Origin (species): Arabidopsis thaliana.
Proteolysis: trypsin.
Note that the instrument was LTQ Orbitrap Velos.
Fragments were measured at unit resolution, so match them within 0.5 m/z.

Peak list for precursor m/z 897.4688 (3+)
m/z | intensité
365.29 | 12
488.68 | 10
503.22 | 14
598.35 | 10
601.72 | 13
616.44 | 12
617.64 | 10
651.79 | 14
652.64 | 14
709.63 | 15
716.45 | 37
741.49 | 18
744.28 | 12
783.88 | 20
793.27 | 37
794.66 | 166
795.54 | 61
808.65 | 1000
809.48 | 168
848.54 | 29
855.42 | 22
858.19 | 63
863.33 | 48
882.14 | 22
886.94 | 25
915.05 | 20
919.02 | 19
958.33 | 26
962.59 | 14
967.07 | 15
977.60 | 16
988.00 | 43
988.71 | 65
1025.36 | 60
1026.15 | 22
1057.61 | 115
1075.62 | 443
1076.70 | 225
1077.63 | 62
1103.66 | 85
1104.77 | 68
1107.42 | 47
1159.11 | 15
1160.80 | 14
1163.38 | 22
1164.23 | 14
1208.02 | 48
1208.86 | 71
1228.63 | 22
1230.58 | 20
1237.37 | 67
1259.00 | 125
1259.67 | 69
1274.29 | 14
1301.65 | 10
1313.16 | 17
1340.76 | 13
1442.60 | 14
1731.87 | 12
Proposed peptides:
1) LDDGTTLFLVPPSDFLT[Formyl]DVLQVTR, 35%
Precursor neutral mass: 2689.385 Da
Matched peaks: {"808.65": "y14^2", "988.00": "y17^2", "716.45": "b7", "863.33": "b8", "1075.62": "b10", "1208.02": "b22^2", "1259.00": "b23^2", "1057.61": "b10-18", "1076.70": "b10 isotope"}